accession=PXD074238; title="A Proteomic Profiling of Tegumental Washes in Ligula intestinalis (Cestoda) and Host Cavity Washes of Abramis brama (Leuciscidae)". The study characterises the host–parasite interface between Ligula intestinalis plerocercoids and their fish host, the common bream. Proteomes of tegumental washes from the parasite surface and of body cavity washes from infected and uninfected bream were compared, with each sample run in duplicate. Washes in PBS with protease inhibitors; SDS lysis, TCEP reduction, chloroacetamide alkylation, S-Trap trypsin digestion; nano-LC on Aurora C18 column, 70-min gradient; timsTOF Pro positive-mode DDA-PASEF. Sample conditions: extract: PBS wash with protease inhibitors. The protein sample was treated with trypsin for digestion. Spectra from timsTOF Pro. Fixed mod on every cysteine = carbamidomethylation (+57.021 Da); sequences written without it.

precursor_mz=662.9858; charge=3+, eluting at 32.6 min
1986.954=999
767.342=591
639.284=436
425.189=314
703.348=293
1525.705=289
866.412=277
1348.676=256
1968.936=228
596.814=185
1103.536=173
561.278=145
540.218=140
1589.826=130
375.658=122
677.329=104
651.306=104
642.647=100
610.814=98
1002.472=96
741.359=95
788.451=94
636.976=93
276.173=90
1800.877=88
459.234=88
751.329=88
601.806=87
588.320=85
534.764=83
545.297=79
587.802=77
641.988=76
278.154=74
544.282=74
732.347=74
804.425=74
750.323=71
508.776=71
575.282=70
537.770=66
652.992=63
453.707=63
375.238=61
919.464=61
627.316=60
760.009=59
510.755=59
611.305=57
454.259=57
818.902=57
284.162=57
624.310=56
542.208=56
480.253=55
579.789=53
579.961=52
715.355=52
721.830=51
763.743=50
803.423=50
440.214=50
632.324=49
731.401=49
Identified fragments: y6 767.342; y5 639.284; y3 425.189; y6-CH4SO 703.348; y13 1525.705; y7 866.412; y4 540.218; y6-NH3^2+ 375.658; y15 1800.877; y9^2+ 534.764; y2 278.154; b5-NH3 544.282; y6-NH3 750.323; internal-FKV 375.238; b13-H2O^2+ 715.355
Proposed sequence: ADFKVDQDTTVQVDM(ox)MK, 75%; alternatively ADFKVDQDTTVQVDMM(ox)K, 10%
The doubt is over which residue is modified.
Precursor neutral mass: 1985.936 Da